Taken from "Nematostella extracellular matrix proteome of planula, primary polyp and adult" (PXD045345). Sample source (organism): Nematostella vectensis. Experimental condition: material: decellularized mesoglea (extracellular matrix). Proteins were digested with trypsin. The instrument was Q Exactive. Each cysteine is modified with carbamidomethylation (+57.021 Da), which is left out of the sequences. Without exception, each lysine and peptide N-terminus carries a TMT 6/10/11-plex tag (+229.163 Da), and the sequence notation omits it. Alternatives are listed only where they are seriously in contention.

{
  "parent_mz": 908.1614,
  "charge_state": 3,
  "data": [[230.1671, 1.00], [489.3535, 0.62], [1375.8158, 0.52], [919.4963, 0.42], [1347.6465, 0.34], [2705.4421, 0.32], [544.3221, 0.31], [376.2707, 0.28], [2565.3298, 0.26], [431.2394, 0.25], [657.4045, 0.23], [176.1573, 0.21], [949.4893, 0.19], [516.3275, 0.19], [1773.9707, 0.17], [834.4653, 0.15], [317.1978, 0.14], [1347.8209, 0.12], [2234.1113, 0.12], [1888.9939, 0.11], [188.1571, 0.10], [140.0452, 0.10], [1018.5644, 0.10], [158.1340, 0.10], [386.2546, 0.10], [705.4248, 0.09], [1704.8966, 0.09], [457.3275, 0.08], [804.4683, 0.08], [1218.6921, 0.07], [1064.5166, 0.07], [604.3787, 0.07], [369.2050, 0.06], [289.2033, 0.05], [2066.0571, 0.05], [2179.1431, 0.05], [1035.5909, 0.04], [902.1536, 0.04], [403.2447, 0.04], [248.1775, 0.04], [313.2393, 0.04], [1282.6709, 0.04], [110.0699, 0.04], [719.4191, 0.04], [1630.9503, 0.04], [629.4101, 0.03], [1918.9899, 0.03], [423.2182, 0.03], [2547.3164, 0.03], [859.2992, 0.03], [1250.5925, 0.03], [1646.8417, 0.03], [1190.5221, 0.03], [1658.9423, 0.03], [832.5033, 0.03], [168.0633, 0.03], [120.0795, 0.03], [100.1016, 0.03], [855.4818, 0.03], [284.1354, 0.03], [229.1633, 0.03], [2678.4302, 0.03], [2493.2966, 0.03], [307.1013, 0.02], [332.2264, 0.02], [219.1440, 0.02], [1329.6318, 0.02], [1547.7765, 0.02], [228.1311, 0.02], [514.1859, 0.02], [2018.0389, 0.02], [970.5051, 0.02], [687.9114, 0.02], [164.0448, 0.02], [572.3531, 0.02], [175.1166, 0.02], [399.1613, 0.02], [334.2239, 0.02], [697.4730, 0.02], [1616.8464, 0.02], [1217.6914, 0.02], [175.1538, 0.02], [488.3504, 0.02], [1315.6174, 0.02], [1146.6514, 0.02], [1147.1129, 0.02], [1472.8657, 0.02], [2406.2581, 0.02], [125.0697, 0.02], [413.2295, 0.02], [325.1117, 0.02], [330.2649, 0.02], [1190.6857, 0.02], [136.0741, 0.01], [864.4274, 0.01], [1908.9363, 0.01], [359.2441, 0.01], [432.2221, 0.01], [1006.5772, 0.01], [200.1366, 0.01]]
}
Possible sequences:
  SNIIFDVKPWDDETDLK (0.99)
Modifications: only the fixed ones; Molecular formula: C116[13C]12H199N24[15N]3O37; Calculated monoisotopic mass: 2721.4834 Da; Matched intensity: 73%; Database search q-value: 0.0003; Organism: Nematostella vectensis; Stretches of unproven order: none
Explained peaks: F immonium 120.0795, int NI-CO 200.1366, int NI 228.1311, intact tag 230.1671, int PW 284.1354, a1 289.2033, b1 317.1978, y1-NH3 359.2441, y1 376.2707, int PWD 399.1613, a2 403.2447, b2-H2O 413.2295, b2 431.2394, int VK 457.3275, y2 489.3535, int PWDD 514.1859, a3 516.3275, b3 544.3221, int DVK 572.3531, y3 604.3787, a4 629.4101, b4 657.4045, y4 705.4248, int FDVK 719.4191, b5 804.4683, y5 834.4653, parent-H2O 3+ 902.1536, b6 919.4963, y6 949.4893, b7 1018.5644, y7 1064.5166, y8 1250.5925, y9-H2O 1329.6318, y9 1347.6465, a8 1347.8209, b8 1375.8158, b9 1472.8657, a10 1630.9503, b10 1658.9423, y10 1704.8966, b11 1773.9707, b12 1888.9939, y12 1918.9899, b13 2018.0389, y13 2066.0571, y14 2179.1431, b15 2234.1113, y16 2406.2581